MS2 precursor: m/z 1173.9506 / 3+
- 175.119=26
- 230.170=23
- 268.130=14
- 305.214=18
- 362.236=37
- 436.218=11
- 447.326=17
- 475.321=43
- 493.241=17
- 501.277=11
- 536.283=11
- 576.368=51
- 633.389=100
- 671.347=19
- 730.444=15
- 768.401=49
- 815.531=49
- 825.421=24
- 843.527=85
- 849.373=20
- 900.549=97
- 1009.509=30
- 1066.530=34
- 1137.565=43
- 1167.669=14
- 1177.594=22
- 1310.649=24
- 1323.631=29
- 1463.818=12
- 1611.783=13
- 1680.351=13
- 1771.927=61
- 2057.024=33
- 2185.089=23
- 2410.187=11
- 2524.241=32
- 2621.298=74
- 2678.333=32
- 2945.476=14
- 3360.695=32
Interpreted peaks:
y1: 175.119
y5: 501.277
y7: 671.347
y8: 768.401
y9: 825.421
y11: 1009.509
y12: 1066.530
y13: 1137.565
y15: 1323.631
y24: 2410.187
y26^2+: 1310.649
b1: 362.236
b2: 475.321
b3: 576.368
b4: 633.389
b5: 730.444
b6: 843.527
b7: 900.549
b10: 1167.669
a2: 447.326
a6: 815.531
internal GPP(ox): 268.130
tag ion: 305.214
Peptide call: (tmtpro)-GLTGPIGPP(ox)GP(ox)AGAP(ox)GDK(tmtpro)GEAGPSGPP(ox)GPTGAR (0.65); other (0.35)

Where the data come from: Organism: Mus musculus. Conditions of this sample: strain: C57BL/6J; genotype: wild type; mixed in run: ages 6, 15, 24 and 30 months. Proteins were proteolysed with trypsin. The spectra were recorded on Orbitrap Fusion Lumos.